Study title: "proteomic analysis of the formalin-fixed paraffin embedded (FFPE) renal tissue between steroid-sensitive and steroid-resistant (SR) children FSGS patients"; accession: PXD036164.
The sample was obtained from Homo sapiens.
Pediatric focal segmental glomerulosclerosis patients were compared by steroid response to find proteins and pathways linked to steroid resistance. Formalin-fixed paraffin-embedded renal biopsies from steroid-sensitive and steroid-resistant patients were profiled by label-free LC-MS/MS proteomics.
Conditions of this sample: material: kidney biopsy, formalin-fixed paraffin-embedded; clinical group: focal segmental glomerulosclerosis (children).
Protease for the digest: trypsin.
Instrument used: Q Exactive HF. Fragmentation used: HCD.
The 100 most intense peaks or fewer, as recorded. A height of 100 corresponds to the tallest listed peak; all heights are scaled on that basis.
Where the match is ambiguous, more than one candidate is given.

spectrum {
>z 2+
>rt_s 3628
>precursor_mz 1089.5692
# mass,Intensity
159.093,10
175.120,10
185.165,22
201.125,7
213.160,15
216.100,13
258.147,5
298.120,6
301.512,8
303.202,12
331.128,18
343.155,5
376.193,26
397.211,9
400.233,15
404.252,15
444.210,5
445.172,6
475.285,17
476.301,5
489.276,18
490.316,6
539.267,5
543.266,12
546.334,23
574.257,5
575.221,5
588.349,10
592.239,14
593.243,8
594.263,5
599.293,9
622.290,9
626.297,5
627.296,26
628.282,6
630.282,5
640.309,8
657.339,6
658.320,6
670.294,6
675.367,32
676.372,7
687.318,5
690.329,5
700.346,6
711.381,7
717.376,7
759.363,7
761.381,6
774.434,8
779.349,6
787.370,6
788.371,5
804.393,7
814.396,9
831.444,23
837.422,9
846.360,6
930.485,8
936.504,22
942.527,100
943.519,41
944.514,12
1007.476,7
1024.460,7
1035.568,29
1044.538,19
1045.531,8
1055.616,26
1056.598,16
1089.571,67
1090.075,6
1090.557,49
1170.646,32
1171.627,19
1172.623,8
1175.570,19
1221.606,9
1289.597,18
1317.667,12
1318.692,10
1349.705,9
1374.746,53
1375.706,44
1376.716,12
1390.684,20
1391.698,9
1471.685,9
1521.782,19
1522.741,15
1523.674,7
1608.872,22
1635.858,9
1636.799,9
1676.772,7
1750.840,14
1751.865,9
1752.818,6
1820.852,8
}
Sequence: LVSQDNFGFDLPAVEAATK[+27.9949]K, 85% or LVSQDNFGFDLPAVEAATKK[+27.9949], 5%
Positional isomers that this scan does not fully resolve.
Mods: formylation on K19
Chemical formula: C98H152N24O32
Error: +10.7 ppm
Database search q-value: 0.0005
Protein match: Spectrin beta chain, non-erythrocytic 1 (SPTBN1, Q01082)
Taxon: Homo sapiens
Neutral mass: 2177.124 Da
Order not shown by the fragments: L1-V2, S3-Q4, G8-F9, P12-A13, K19-K20
Fragment ions (top candidate): a2 at 185.165 | b2 at 213.160 | y2 at 303.202 | int(SQD) at 331.128 | int(DLPA) at 397.211 | y3 at 404.252 | int(SQDN) at 445.172 | y4 at 475.285 | y5 at 546.334 | y6 at 675.367 | y6 isotope at 676.372 | y7 at 774.434 | b7-NH3 at 787.370 | b7-NH3 isotope at 788.371 | b7 at 804.393 | y9 at 942.527 | y10 at 1055.616 | y11 at 1170.646 | y13 at 1374.746 | y14 at 1521.782 | y15 at 1635.858 | y16 at 1750.840